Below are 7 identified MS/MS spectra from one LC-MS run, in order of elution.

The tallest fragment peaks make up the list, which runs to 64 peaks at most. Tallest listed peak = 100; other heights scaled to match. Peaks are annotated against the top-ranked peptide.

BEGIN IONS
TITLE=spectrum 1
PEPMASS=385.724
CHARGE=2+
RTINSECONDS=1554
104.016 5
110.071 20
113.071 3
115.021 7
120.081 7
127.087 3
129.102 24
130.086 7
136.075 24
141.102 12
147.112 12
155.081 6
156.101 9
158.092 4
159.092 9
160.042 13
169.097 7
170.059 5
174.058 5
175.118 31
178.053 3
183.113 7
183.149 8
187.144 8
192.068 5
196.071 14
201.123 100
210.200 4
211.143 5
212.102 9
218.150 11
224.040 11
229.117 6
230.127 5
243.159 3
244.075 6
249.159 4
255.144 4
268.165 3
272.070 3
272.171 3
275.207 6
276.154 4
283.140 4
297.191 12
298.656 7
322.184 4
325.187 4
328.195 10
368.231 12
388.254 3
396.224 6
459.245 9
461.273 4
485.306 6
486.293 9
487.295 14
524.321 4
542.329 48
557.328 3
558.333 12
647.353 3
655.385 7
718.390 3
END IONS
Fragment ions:
147.112: y1 +K
218.150: y2 +A
388.254: y4 +GL
485.306: y5 +P
243.159: y5(2+)
542.329: y6 +G
229.117: b2 +DI
129.102: y1-H2O
130.086: y1-NH3
201.123: a2
212.102: int GPG
268.165: int IGP
325.187: int IGPG
Peptide: DIGPGLAK, probable, 85% or anything else, outside chance, 15%

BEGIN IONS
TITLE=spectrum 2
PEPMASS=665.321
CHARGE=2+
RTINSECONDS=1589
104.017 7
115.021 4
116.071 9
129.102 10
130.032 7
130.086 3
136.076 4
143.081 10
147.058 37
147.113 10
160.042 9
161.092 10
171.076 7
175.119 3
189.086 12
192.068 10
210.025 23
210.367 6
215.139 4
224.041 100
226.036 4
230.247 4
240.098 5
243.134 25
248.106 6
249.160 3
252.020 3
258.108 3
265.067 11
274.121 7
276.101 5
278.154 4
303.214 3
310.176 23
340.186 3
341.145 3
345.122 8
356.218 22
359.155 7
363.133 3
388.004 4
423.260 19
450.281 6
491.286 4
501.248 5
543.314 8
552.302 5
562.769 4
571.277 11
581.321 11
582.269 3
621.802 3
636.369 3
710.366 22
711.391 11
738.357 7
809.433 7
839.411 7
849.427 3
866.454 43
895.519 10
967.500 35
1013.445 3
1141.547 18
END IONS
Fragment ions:
147.113: y1 +K
303.214: y2 +R
450.281: y3 +F
581.321: y4 +M
710.366: y5 +E
809.433: y6 +V
866.454: y7 +G
967.500: y8 +T
1141.547: y9 +C[+71.0371]
571.277: y9(2+)
621.802: y10(2+) +T
189.086: b2 +ST
363.133: b3 +C[+71.0371]
129.102: y1-H2O
130.086: y1-NH3
849.427: y7-NH3
562.769: y9-NH3(2+)
171.076: b2-H2O
345.122: b3-H2O
161.092: a2
Peptide: STC[+71.0371]TGVEMFRK, probable, 90%

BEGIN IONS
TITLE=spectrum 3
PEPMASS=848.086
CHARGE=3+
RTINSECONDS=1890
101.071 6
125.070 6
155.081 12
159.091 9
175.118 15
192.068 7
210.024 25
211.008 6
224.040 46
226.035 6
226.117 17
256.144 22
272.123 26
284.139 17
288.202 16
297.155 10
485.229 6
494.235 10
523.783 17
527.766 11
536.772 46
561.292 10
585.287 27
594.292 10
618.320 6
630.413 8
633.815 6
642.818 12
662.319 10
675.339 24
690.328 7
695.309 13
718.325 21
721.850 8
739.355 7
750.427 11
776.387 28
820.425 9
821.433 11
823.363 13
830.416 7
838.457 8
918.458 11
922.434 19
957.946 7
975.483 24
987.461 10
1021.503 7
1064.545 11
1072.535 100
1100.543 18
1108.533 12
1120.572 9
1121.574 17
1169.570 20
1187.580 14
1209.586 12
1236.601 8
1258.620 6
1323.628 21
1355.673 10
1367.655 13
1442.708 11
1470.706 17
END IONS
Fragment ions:
175.118: y1 +R
288.202: y2 +I
618.320: y6
675.339: y7 +G
776.387: y8 +T
918.458: y10 +AA
975.483: y11 +G
1072.535: y12 +P
536.772: y12(2+)
1258.620: y13 +W
1355.673: y14 +P
1442.708: y15 +S
721.850: y15(2+)
718.325: b6
987.461: b9 +PTA
494.235: b9(2+)
1100.543: b10 +I
1187.580: b11 +S
594.292: b11(2+)
642.818: b12(2+) +P
1470.706: b13 +W
527.766: y12-H2O(2+)
485.229: b9-H2O(2+)
1169.570: b11-H2O
585.287: b11-H2O(2+)
633.815: b12-H2O(2+)
690.328: a6
155.081: int PG
226.117: int PGA
256.144: int PW-CO
284.139: int PW
297.155: int PGAA
159.091: immonium W
Peptide: VETHNHPTAISPWPGAATGSGGEIR, secure, 99%

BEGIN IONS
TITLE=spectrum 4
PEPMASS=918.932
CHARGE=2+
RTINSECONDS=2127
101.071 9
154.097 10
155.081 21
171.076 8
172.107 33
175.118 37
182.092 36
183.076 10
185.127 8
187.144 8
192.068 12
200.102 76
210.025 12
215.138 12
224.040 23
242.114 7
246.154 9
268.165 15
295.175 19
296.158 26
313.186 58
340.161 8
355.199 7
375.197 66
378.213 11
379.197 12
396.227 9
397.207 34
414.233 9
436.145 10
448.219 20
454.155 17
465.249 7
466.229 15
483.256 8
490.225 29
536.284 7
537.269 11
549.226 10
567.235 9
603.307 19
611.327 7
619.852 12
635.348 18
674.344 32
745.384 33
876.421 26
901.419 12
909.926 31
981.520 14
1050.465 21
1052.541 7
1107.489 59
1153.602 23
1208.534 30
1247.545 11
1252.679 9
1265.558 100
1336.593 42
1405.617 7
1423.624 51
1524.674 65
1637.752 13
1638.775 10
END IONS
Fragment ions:
175.118: y1 +R
375.197: y3 +AE
490.225: y4 +D
603.307: y5 +L
674.344: y6 +A
745.384: y7 +A
876.421: y8 +M
1050.465: y9 +C[+71.0371]
1107.489: y10 +G
1208.534: y11 +T
1265.558: y12 +G
1336.593: y13 +A
1423.624: y14 +S
1524.674: y15 +T
1637.752: y16 +I
200.102: b2 +QA
313.186: b3 +I
414.233: b4 +T
1247.545: y12-H2O
1405.617: y14-H2O
182.092: b2-H2O
183.076: b2-NH3
295.175: b3-H2O
296.158: b3-NH3
397.207: b4-NH3
483.256: b5-H2O
101.071: a1
172.107: a2
909.926: parent-H2O(2+)
185.127: int AI
187.144: int IT-CO
215.138: int IT
Peptide: QAITSAGTGC[+71.0371]MAALDAER, probable, 90%

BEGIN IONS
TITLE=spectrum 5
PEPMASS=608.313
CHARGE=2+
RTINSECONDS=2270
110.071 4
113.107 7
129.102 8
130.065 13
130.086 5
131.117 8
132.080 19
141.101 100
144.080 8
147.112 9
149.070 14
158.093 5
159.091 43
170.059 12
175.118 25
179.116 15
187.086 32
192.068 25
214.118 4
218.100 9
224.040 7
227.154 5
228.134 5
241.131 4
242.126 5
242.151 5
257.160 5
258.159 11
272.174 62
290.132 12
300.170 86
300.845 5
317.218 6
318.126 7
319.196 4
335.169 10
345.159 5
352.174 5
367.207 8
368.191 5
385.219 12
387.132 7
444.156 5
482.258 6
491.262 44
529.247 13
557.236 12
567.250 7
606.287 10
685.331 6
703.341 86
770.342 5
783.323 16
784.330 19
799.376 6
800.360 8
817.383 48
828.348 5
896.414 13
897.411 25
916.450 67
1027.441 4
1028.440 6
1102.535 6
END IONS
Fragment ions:
147.112: y1 +K
317.218: y3 +GL
491.262: y4 +C[+71.0371]
606.287: y5 +D
703.341: y6 +P
352.174: y6(2+)
817.383: y7 +N
916.450: y8 +V
1102.535: y9 +W
300.170: b2 +LW
129.102: y1-H2O
130.086: y1-NH3
685.331: y6-H2O
799.376: y7-H2O
800.360: y7-NH3
272.174: a2
214.118: int VN
345.159: int C[+71.0371]GL
387.132: int PDC[+71.0371]
444.156: int PDC[+71.0371]G
557.236: int PDC[+71.0371]GL
159.091: immonium W
Peptide: LWVNPDC[+71.0371]GLK, probable, 90%

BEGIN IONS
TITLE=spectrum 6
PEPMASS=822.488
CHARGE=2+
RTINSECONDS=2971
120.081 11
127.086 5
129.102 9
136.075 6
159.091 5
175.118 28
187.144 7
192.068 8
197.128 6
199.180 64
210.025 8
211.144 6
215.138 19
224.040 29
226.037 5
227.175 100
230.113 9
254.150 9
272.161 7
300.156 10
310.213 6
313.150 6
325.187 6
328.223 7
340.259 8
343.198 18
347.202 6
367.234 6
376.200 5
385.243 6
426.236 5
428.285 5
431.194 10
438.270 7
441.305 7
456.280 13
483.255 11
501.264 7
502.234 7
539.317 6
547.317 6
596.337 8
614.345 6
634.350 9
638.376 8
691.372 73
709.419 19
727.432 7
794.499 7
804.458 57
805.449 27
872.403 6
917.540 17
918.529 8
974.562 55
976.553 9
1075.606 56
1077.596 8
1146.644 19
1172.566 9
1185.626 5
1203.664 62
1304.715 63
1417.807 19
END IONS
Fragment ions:
175.118: y1 +R
347.202: y3 +TA
547.317: y5 +SL
634.350: y6 +S
691.372: y7 +G
804.458: y8 +I
917.540: y9 +L
974.562: y10 +G
1075.606: y11 +T
1146.644: y12 +A
1203.664: y13 +G
1304.715: y14 +T
1417.807: y15 +I
227.175: b2 +IL
340.259: b3 +I
441.305: b4 +T
727.432: b8
709.419: b8-H2O
199.180: a2
187.144: int IT-CO
197.128: int IT-H2O
215.138: int IT
230.113: int TGA
254.150: int ITG-H2O
272.161: int ITG
310.213: int LIT-H2O
328.223: int LIT
343.198: int ITGA
385.243: int LITG
Peptide: ILITGATGLIGSSLTAR, secure, 99%

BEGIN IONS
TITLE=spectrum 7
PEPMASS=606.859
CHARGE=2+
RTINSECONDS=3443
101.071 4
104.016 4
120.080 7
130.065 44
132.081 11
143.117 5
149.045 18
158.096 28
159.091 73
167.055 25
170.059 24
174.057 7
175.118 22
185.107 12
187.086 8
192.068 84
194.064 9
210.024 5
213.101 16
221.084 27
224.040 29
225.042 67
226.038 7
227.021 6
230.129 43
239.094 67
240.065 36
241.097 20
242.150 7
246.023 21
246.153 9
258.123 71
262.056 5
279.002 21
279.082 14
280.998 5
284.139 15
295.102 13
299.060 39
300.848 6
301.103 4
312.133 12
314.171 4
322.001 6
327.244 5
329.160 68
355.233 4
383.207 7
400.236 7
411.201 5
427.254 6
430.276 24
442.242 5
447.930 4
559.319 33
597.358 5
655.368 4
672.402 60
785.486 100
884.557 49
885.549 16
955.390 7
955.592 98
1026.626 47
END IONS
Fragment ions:
175.118: y1 +R
246.153: y2 +A
430.276: y4 +AL
559.319: y5 +E
672.402: y6 +L
785.486: y7 +L
884.557: y8 +V
955.592: y9 +A
1026.626: y10 +A
258.123: b2 +WA
329.160: b3 +A
230.129: a2
242.150: int AAV
314.171: int LEA
355.233: int AAVL
427.254: int LLEA
159.091: immonium W
Peptide: WAAVLLEALAR, secure, 99%

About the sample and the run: Digestion protease: trypsin. The data come from Q Exactive HF.